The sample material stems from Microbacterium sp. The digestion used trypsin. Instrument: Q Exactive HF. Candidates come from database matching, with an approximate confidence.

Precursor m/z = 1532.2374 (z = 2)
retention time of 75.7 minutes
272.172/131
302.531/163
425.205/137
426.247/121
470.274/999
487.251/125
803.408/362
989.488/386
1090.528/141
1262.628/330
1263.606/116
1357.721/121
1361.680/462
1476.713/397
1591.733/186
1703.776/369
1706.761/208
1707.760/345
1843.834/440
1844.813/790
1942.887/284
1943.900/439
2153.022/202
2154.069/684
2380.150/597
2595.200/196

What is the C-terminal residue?
Arginine (R).

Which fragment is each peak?
m/z 272.172: y2 +PR
m/z 470.274: y4 +PT
m/z 803.408: y7 +GFE
m/z 989.488: y8 +W
m/z 1090.528: y9 +T
m/z 1262.628: y11 +TA
m/z 1361.680: y12 +V
m/z 1476.713: y13 +D
m/z 1591.733: y14 +D
m/z 1706.761: y15 +D
m/z 1843.834: y16 +H
m/z 1942.887: y17 +V
m/z 2153.022: y19 +PI
m/z 487.251: b5
m/z 1357.721: b13
m/z 425.205: internal PTPE
m/z 1707.760: y15 13C
m/z 1943.900: y17 13C

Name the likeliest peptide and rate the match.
{"VVSNSPTPEPIVHDDDVTATWGFEPTPR": 0.85, "VVSNSPTPEPIVHDDDSIATWGFEPTPR": 0.10}
Different peptides fit this precursor.

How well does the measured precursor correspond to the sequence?
Compared with the calculated m/z (1532.2383), the error amounts to -0.6 ppm.

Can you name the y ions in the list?
y2, y4, y7, y8, y9, y11, y12, y13, y14, y15, y16, y17 and y19.

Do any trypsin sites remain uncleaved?
No site was missed.

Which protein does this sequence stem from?
Aminopeptidase N (pepN, A0AAJ6ARN3, Microbacterium maritypicum), residues 158 to 185; the same sequence is also encoded elsewhere (other genes: 1).